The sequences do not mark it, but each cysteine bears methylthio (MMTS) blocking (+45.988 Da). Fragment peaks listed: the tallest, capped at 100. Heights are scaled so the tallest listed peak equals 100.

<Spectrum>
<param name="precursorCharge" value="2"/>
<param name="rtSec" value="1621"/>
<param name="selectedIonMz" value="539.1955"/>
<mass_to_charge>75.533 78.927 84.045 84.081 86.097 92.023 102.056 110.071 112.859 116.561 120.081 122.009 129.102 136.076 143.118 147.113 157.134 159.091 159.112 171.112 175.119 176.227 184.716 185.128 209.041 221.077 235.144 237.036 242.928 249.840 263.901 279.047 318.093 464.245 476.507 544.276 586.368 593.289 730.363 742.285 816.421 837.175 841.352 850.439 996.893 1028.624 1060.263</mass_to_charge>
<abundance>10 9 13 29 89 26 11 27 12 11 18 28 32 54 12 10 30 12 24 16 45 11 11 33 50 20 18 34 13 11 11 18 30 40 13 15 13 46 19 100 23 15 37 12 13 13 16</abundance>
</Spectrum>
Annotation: 175.119 is y1, 464.245 is y4, 593.289 is y5, 742.285 is y6, 841.352 is y7, 237.036 is b2, 318.093 is b3-H2O, 122.009 is a1, 209.041 is a2, 84.045 is imm. E-H2O, 102.056 is imm. E
Possible sequences:
* CSVCESTTR	99%
Molecular formula: C38H68N12O16S4
Calculated mass: 1076.3759 Da
Mass error: +0.5 ppm
Share of listed intensity explained: 38%
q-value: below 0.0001
Measured neutral mass: 1076.376 Da
Order not fixed by the main ion series: C1-S2, S6-T8

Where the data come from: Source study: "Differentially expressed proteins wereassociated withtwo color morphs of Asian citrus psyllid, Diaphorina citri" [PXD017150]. In terms of species, the sample is from Diaphorina citri. The digesting enzyme was trypsin. For these measurements the instrument was Q Exactive.